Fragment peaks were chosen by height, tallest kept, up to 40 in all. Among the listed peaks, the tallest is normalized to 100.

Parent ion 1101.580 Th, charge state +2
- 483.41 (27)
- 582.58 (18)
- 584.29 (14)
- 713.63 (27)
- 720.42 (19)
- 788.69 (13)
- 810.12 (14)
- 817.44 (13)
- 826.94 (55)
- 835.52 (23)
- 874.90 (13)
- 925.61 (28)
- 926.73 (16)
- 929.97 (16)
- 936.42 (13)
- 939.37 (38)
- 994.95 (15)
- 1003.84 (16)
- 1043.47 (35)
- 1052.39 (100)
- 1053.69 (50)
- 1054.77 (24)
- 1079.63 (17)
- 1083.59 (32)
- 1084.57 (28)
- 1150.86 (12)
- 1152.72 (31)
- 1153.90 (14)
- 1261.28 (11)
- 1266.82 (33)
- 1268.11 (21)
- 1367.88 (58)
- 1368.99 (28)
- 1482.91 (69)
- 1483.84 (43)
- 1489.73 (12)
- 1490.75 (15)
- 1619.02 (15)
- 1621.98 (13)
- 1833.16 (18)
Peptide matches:
- VPEEEK(+8.01)DTNVQVLMVLGAGR(+10.01)	very high, 99%
Monoisotopic mass: 2201.1481 Da
Intensity explained: 73%
Bonds covered: 15 of 19
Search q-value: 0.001
Species: Homo sapiens
Measured neutral mass: 2201.145 Da
Ion assignments:
- 483.41 (27) y5
- 582.58 (18) y6
- 584.29 (14) b5
- 713.63 (27) y7
- 720.42 (19) b6
- 788.69 (13) none
- 810.12 (14) y15++
- 817.44 (13) b7-H2O
- 826.94 (55) none
- 835.52 (23) b7
- 874.90 (13) y16++
- 925.61 (28) y9
- 926.73 (16) y9 isotope
- 929.97 (16) none
- 936.42 (13) b8
- 939.37 (38) y17++
- 994.95 (15) none
- 1003.84 (16) y18++
- 1043.47 (35) none
- 1052.39 (100) y19++
- 1053.69 (50) y10
- 1054.77 (24) y10 isotope
- 1079.63 (17) none
- 1083.59 (32) none
- 1084.57 (28) none
- 1150.86 (12) none
- 1152.72 (31) y11
- 1153.90 (14) y11 isotope
- 1261.28 (11) none
- 1266.82 (33) y12
- 1268.11 (21) none
- 1367.88 (58) y13
- 1368.99 (28) y13 isotope
- 1482.91 (69) y14
- 1483.84 (43) y14 isotope
- 1489.73 (12) b13
- 1490.75 (15) none
- 1619.02 (15) y15
- 1621.98 (13) none
- 1833.16 (18) b16

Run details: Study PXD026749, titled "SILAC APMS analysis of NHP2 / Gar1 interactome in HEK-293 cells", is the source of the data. The origin of the sample is Homo sapiens. Affinity purification coupled to triple SILAC quantification was used to map the interactomes of the box H/ACA RNP core proteins NHP2 and GAR1 in human cells, to identify assembly intermediates and associated factors. GFP-tagged baits were induced for 3 h in stable cell lines, and GFP-Trap immunoprecipitates from differently labelled control and bait cells were pooled and analysed together. Sample details: strain: HEK293 Flp-In T-REx; material: GFP-Trap immunoprecipitate from whole-cell extract; treatment: doxycycline induction of GFP-tagged bait; time: 3 h induction; extract: SDS-PAGE gel slices, in-gel trypsin digest; mixed silac conditions: parental control cells (light), GFP-NHP2 (medium), GFP-GAR1 (heavy). The protease used was trypsin. The instrument used was LTQ Orbitrap Elite. The fragment scans are low resolution (about ±0.5 m/z).